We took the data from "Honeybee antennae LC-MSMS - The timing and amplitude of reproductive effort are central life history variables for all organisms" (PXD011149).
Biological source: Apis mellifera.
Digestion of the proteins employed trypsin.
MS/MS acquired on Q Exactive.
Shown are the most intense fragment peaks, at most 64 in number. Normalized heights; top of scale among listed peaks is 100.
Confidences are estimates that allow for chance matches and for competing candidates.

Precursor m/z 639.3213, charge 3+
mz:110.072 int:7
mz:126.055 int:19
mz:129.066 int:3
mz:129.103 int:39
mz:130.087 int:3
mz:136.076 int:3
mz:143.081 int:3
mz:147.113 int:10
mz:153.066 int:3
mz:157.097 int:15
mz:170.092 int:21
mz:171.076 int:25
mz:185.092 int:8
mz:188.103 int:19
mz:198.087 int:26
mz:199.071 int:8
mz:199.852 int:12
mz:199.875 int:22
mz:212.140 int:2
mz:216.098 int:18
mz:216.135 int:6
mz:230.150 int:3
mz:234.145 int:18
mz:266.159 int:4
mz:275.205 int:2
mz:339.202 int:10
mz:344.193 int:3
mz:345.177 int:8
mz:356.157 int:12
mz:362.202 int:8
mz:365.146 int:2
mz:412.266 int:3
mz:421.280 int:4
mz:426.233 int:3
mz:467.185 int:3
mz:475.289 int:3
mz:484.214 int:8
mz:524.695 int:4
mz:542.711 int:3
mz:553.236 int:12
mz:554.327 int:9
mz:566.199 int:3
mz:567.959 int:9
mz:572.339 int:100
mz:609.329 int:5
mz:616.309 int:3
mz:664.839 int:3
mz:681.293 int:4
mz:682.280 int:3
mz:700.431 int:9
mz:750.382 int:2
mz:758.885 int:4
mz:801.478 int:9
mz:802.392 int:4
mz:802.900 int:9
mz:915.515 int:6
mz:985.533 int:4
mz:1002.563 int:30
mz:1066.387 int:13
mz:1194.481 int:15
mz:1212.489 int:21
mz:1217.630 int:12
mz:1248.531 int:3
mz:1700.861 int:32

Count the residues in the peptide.
Number of residues: 18.

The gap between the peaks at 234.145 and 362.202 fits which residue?
The spacing of 128.057 matches glutamine (Q), whose residue mass is 128.059.

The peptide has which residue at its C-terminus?
Lysine, K.

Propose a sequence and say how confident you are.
{"QSPSGNQSQSNTKPLQSK": "firm"}

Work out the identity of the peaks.
129.10: y1-H2O
130.09: y1-NH3
147.11: y1
157.10: int. SP-CO
185.09: int. SP
188.10: a2
198.09: b2-H2O
199.07: b2-NH3
212.14: int. TK-H2O
216.10: b2
216.14: y2-H2O
230.15: int. TK
234.15: y2
339.20: int. PLQ
344.19: y3-H2O
345.18: y3-NH3
356.16: int. PSGN
362.20: y3
426.23: int. PLQS
475.29: y4
484.21: int. PSGNQ
553.24: b6-H2O
554.33: y5-H2O
572.34: y5
609.33: y11 2+
664.84: y12-NH3 2+
681.29: b7-H2O
682.28: b7-NH3
700.43: y6
750.38: y14-NH3 2+
758.89: y14 2+
801.48: y7
802.39: y15 2+
915.52: y8
985.53: y9-NH3
1002.56: y9
1217.63: y11
1700.86: y16

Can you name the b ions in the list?
b2.